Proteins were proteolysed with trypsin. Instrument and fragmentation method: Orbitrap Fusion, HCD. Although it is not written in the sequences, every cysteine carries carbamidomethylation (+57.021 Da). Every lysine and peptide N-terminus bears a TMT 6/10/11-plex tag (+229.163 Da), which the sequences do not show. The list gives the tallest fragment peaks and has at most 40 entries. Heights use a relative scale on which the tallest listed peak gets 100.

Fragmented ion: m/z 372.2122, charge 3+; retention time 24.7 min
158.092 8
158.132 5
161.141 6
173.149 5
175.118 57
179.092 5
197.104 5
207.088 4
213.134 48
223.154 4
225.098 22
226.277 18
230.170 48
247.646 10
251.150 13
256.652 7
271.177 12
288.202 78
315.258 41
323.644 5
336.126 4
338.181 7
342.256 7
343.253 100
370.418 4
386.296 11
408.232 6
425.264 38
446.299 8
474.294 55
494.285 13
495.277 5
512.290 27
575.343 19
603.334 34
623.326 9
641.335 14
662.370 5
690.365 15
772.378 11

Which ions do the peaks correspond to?
158.092 y1-NH3; 175.118 y1; 197.104 int(SH-CO); 207.088 int(SH-H2O); 213.134 y3^2; 223.154 int(HL-CO); 225.098 int(SH); 230.170 tag ion; 247.646 y4-H2O^2; 251.150 int(HL); 256.652 y4^2; 271.177 y2-NH3; 288.202 y2; 315.258 a1; 338.181 int(SHL); 343.253 b1; 408.232 y3-NH3; 425.264 y3; 446.299 a2; 474.294 b2; 494.285 y4-H2O; 512.290 y4; 575.343 a3; 603.334 b3; 623.326 y5-H2O; 641.335 y5; 662.370 a4; 690.365 b4; 772.378 y6

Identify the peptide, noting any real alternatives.
IMESHLR
Posterior probability: 0.99

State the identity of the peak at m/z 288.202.
For m/z 288.202, the assignment is y2: the last 2 residues (LR), charge 1+.

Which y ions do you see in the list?
y1, y2, y3, y4, y5 and y6.